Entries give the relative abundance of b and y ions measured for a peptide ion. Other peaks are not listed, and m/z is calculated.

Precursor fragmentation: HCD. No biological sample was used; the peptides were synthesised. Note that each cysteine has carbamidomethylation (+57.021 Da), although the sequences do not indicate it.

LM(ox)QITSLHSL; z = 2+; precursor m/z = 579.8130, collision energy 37
110.0706, 100 = immonium H; 132.1019, 27 = y1; 219.1339, 15 = y2; 261.1267, 37 = b2
329.1819, 4 = y6++; 356.1928, 73 = y3; 389.1853, 30 = b3; 469.2769, 10 = y4
523.2710, 5 = y9++; 556.3090, 16 = y5; 657.3566, 40 = y6; 770.4407, 16 = y7
898.4993, 14 = y8

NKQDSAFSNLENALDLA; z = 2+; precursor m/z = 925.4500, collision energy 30
203.1390, 45 = y2; 243.1452, 30 = b2; 318.1660, 11 = y3; 371.2037, 15 = b3
431.2500, 10 = y4; 486.2307, 24 = b4; 496.7253, 7 = b9++; 553.2673, 13 = b10++
573.2627, 15 = b5; 617.7886, 9 = b11++; 644.2998, 42 = b6; 674.8101, 32 = b12++
710.3286, 100 = b13++; 745.3727, 9 = y7; 791.3682, 48 = b7; 824.3841, 23 = b15++
878.4003, 21 = b8; 992.4432, 27 = b9; 1105.5272, 24 = b10; 1234.5698, 25 = b11
1419.6499, 13 = b13

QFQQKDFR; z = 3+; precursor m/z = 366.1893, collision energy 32
175.1190, 23 = y1; 276.1343, 4 = b2; 283.1583, 2 = y4++; 322.1874, 100 = y2
437.2143, 33 = y3; 565.3093, 9 = y4; 693.3679, 5 = y5

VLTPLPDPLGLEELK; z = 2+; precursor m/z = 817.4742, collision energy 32
147.1128, 3 = y1; 213.1598, 47 = b2; 260.1969, 6 = y2; 314.2074, 16 = b3
389.2395, 2 = y3; 411.2602, 3 = b4; 449.7658, 17 = y8++; 507.2793, 2 = y9++
518.2820, 6 = y4; 524.3442, 2 = b5; 555.8057, 31 = y10++; 612.3477, 7 = y11++
631.3661, 3 = y5; 660.8741, 6 = y12++; 688.3876, 14 = y6; 711.3979, 10 = y13++
801.4716, 3 = y7; 898.5244, 85 = y8; 1013.5513, 8 = y9; 1110.6041, 100 = y10
1223.6882, 8 = y11; 1320.7410, 37 = y12; 1421.7886, 5 = y13

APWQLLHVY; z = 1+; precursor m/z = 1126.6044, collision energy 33
169.0972, 5 = b2; 355.1765, 10 = b3; 418.2085, 50 = y3; 483.2350, 39 = b4
531.2925, 17 = y4; 596.3191, 56 = b5; 709.4032, 44 = b6; 772.4352, 13 = y6
846.4621, 100 = b7; 945.5305, 70 = b8; 958.5145, 10 = y7; 1055.5673, 7 = y8

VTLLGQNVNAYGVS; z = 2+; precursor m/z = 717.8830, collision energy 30
106.0499, 19 = y1; 201.1234, 39 = b2; 205.1183, 49 = y2; 262.1397, 14 = y3
314.2074, 30 = b3; 425.2031, 23 = y4; 427.2915, 34 = b4; 484.3130, 8 = b5
612.3715, 23 = b6; 726.4145, 29 = b7; 825.4828, 45 = b8; 939.5258, 28 = b9
1010.5629, 100 = b10; 1173.6262, 8 = b11; 1230.6477, 37 = b12

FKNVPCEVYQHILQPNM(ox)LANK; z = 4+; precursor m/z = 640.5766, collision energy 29
147.1128, 14 = y1; 261.1557, 20 = y2; 276.1707, 19 = b2; 293.6710, 4 = b5++
296.6598, 2 = y5++; 332.1928, 18 = y3; 373.6863, 7 = b6++; 390.2136, 12 = b3
402.2076, 74 = y7++; 438.2076, 24 = b7++; 445.2769, 22 = y4; 468.2239, 7 = b11+++
487.7419, 10 = b8++; 489.2820, 43 = b4; 505.9186, 5 = b12+++; 543.6133, 3 = b13+++
586.3348, 9 = b5; 592.3123, 25 = y5; 633.3028, 3 = b10++; 647.8505, 11 = y11++
691.0082, 12 = y17+++; 701.8323, 32 = b11++; 705.6765, 5 = b17+++; 706.3552, 20 = y6
711.8798, 4 = y12++; 746.3654, 9 = b6; 758.3743, 32 = b12++; 793.4114, 25 = y13++
803.4080, 100 = y7; 804.7436, 2 = y20+++; 814.9163, 46 = b13++; 842.9456, 25 = y14++
875.4080, 29 = b7; 878.9456, 31 = b14++; 907.4669, 14 = y15++; 931.4666, 7 = y8
974.4764, 6 = b8; 984.4935, 4 = b16++; 987.4822, 4 = y16++; 1036.0087, 4 = y17++
1044.5507, 16 = y9; 1058.0111, 3 = b17++; 1157.6348, 7 = y10; 1265.5983, 4 = b10

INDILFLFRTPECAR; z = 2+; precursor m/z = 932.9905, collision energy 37
175.1190, 29 = y1; 228.1343, 13 = b2; 246.1561, 6 = y2; 343.1612, 100 = b3
406.1867, 22 = y3; 445.2191, 1 = y7++; 456.2453, 27 = b4; 518.7533, 4 = y8++
569.3293, 5 = b5; 575.2953, 5 = y9++; 632.2820, 23 = y5; 648.8295, 5 = y10++
705.3715, 6 = y11++; 716.3978, 5 = b6; 733.3298, 15 = y6; 761.9136, 73 = y12++
819.4271, 7 = y13++; 876.4485, 3 = y14++; 1233.6990, 2 = b10; 1296.6517, 2 = y10
1459.7944, 4 = b12

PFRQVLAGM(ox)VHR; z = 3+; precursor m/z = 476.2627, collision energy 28
156.5926, 4 = y2++; 175.1190, 35 = y1; 265.1477, 8 = b4++; 279.6445, 12 = y4++
308.1552, 35 = y5++; 312.1779, 23 = y2; 314.6819, 100 = b5++; 343.6738, 23 = y6++
371.2239, 50 = b6++; 400.2158, 8 = y7++; 406.7425, 19 = b7++; 411.2463, 31 = y3
435.2532, 12 = b8++; 508.7709, 8 = b9++; 529.2881, 15 = b4; 558.2817, 19 = y4
591.8298, 19 = y10++; 615.3032, 77 = y5; 626.8346, 8 = b11++; 628.3566, 77 = b5
665.3641, 42 = y11++; 686.3403, 100 = y6; 741.4406, 35 = b6; 799.4243, 15 = y7
812.4777, 15 = b7; 869.4992, 12 = b8

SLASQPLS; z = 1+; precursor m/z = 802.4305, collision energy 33
201.1234, 75 = b2; 219.1339, 16 = y2; 272.1605, 62 = b3; 316.1867, 100 = y3
359.1925, 20 = b4; 444.2453, 6 = y4; 487.2511, 13 = b5; 584.3038, 5 = b6

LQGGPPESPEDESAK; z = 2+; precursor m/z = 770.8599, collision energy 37
147.1128, 16 = y1; 218.1499, 11 = y2; 242.1499, 44 = b2; 299.1714, 13 = b3
305.1819, 23 = y3; 356.1928, 5 = b4; 388.1771, 3 = y7++; 434.2245, 28 = y4
544.7407, 23 = y10++; 549.2515, 27 = y5; 593.2672, 79 = y11++; 678.2941, 7 = y6
679.3409, 1 = b7; 775.3469, 100 = y7; 862.3788, 69 = y8; 991.4214, 20 = y9
1088.4742, 87 = y10; 1185.5270, 57 = y11; 1242.5485, 12 = y12; 1299.5699, 41 = y13